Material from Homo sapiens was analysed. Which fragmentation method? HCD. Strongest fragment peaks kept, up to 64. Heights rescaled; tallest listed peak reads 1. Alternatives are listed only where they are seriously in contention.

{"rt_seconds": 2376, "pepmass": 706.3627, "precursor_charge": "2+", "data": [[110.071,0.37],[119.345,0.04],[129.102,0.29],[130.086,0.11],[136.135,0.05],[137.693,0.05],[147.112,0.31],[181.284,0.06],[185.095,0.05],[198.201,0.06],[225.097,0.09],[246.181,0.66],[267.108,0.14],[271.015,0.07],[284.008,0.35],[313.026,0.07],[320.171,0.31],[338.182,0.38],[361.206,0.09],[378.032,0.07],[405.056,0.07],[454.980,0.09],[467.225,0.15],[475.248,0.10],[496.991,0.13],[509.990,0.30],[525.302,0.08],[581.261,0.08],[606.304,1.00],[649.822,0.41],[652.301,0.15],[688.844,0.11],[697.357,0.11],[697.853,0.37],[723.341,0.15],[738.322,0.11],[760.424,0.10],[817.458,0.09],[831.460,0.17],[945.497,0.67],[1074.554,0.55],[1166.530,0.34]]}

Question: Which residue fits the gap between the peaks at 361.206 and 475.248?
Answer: A residue mass of 114.043, that of asparagine (N), matches the observed gap of 114.042.

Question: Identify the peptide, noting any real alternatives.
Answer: LSHENAATLNDVK [0.99]

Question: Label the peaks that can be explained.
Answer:
606.304: y11^2
945.497: y9
246.181: y2
1074.554: y10
649.822: y12^2
338.182: b3
697.853: parent-17^2
110.071: Imm-H
1166.530: b11
320.171: b3-18
147.112: y1
129.102: y1-18
831.460: y8
652.301: b6
467.225: b4
723.341: b7
267.108: internal HE
697.357: parent-18^2
130.086: y1-17
760.424: y7
475.248: y4
361.206: y3
225.097: internal SH
581.261: b5